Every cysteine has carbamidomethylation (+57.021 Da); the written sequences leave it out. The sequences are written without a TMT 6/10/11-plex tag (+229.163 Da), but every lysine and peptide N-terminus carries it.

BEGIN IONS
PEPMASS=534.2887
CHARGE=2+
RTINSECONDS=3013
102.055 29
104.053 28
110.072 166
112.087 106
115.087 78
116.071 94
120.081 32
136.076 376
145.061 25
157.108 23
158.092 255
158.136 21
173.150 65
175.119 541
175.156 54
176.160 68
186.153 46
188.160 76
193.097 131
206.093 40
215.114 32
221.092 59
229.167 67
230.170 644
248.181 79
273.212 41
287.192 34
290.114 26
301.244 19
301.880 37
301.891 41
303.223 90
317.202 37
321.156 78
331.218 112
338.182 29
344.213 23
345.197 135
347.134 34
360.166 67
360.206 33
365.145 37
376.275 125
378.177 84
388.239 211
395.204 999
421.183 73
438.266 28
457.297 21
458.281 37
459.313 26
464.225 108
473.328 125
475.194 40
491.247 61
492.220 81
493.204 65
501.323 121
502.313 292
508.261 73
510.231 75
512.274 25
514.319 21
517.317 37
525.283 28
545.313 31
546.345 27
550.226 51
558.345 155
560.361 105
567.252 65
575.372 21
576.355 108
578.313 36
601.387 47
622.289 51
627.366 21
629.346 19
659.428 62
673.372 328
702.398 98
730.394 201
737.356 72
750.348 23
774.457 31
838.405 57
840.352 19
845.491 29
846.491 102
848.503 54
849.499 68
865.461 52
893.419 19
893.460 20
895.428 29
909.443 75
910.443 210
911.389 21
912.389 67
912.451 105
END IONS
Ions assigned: 175.119 y1 +R, 338.182 y2 +Y, 395.204 y3 +G, 510.231 y4 +N[Deamidated], 567.252 y5 +G, 737.356 y7 +GI, 331.218 b1 +T, 388.239 b2 +G, 501.323 b3 +I, 558.345 b4 +G, 673.372 b5 +N[Deamidated], 730.394 b6 +G, 893.460 b7 +Y, 157.108 y1-H2O, 158.092 y1-NH3, 321.156 y2-NH3, 378.177 y3-NH3, 492.220 y4-H2O, 493.204 y4-NH3, 550.226 y5-NH3, 303.223 a1, 473.328 a3, 702.398 a6, 865.461 a7, 525.283 prec-H2O++, 193.097 internal GY-CO, 221.092 internal GY, 112.087 R-NH3 immonium, 136.076 Y immonium, 230.170 intact tag
Sequences that fit: {"TGIGN[Deamidated]GYR": "99%"}
Mods: deamidation on N5
Elemental formula: C43[13C]4H75N12[15N]O15
Monoisotopic mass: 1066.5610 Da
Error: +1.7 ppm
Matched intensity: 57%
Bonds covered: 7 of 7
Source protein: Plasminogen (Plg, P20918)
Protein positions: 105-112
Taxon: Mus musculus
Neutral mass: 1066.563 Da
Residues the ladder does not order: none

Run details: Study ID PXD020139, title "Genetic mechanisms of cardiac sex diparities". Organism of origin: Mus musculus. Recorded for this sample: material: heart; mixed conditions: sexes and strains or genotypes in one TMT set; fraction: 3. The proteins had been digested by trypsin. Data were collected with HCD fragmentation on Q Exactive HF.